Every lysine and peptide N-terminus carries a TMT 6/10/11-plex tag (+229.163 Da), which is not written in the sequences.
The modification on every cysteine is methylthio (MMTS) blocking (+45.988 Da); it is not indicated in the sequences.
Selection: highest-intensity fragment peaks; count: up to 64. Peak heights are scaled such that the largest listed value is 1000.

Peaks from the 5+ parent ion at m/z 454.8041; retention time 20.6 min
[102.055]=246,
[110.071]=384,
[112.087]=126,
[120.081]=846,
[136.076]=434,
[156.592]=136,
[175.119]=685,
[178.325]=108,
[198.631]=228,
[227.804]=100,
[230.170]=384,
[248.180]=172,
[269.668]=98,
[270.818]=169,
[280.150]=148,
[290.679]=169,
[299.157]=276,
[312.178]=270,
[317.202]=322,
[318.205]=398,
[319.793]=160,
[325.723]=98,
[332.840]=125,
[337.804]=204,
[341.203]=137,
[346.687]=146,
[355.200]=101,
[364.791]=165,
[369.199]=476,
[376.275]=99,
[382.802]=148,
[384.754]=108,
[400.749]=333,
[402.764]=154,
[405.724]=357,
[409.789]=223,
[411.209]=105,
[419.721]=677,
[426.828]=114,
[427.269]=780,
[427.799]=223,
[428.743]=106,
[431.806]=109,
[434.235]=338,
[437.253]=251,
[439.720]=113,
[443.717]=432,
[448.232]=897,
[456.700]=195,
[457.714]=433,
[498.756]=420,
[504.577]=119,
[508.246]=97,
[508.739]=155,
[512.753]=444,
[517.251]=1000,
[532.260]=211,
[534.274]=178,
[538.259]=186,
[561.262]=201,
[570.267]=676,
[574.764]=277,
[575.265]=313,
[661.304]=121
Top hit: GHREEGEDFS(+79.97)REYGHR
Probability correct: 99%
PTMs: phosphorylation on S10
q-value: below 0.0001
From protein: Histidine rich calcium binding protein (Hrc, G5E8J6)
Protein positions: 72-87
Species: Mus musculus
Precursor neutral mass: 2268.984 Da
Order taken from the database: G1-R3, F9-R11
Marked peaks: 102.06: imm(E) | 110.07: imm(H) | 112.09: imm(R-NH3) | 120.08: imm(F) | 136.08: imm(Y) | 156.59: y2^2 | 175.12: y1 | 230.17: intact tag | 280.15: b5^3 | 290.68: b3^2 | 299.16: b6^3 | 312.18: y2 | 346.69: b4-NH3^2 | 355.20: b4^2 | 369.20: y3 | 411.21: b5-NH3^2 | 419.72: b5^2 | 439.72: b6-NH3^2 | 443.72: y7-H3PO4^2 | 448.23: b6^2 | 512.75: b7^2 | 517.25: y8-H3PO4^2 | 532.26: y4 | 561.26: b8-H2O^2 | 570.27: b8^2 | 574.76: y9-H3PO4^2 | 575.27: y9-H3PO4^2 13C | 661.30: y5

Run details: Sample species: Mus musculus. Sample conditions: strain: C57BL/6J; material: quadriceps muscle; extract: TiO2 phosphopeptide enrichment (acetyl-lysine flow-through); sex: female; mixed groups: young, aged, aged + Corylin, pooled reference. enzyme=trypsin. Source instrument: Orbitrap Fusion Lumos.